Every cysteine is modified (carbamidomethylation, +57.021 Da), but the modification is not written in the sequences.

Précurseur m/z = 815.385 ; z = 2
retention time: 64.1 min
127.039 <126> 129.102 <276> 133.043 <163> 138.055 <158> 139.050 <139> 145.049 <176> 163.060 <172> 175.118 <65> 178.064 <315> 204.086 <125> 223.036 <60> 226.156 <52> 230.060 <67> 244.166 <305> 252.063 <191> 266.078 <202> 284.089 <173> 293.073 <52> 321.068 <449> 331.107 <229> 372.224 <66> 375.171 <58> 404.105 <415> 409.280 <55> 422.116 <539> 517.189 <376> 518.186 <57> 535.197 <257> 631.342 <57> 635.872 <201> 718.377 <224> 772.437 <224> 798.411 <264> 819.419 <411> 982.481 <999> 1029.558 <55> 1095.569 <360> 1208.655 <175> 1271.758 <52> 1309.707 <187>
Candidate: CCTLIYTSGTTGAPK (prob. 99%)
Monoisotopic mass: 1628.7538 Da | Explained intensity: 64% | Bonds covered: 9 of 14 | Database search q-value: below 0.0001 | Source protein: long-chain-fatty-acid--CoA ligase (NEMVEDRAFT_v1g231022, A7SW65) | Protein positions: 140-154 | Taxon: Nematostella vectensis | Measured neutral mass: 1628.755 Da | Stretches of unproven order: G9-T11, G12-A13, P14-K15
Peak annotations: 982.481 [y10] | 422.116 [b3] | 321.068 [b2] | 404.105 [b3-H2O] | 819.419 [y9] | 517.189 [b4-H2O] | 1095.569 [y11] | 244.166 [y2] | 129.102 [y1-H2O] | 535.197 [b4] | 718.377 [y8] | 1309.707 [y13] | 1208.655 [y12] | 133.043 [a1] | 372.224 [y4] | 375.171 [internal CTL] | 631.342 [y7] | 226.156 [y2-H2O] | 293.073 [a2]

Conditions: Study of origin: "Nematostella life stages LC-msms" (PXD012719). Sample organism: Nematostella vectensis. The peptides result from digestion with trypsin. Instrument used: Q Exactive. Fragmentation used: HCD.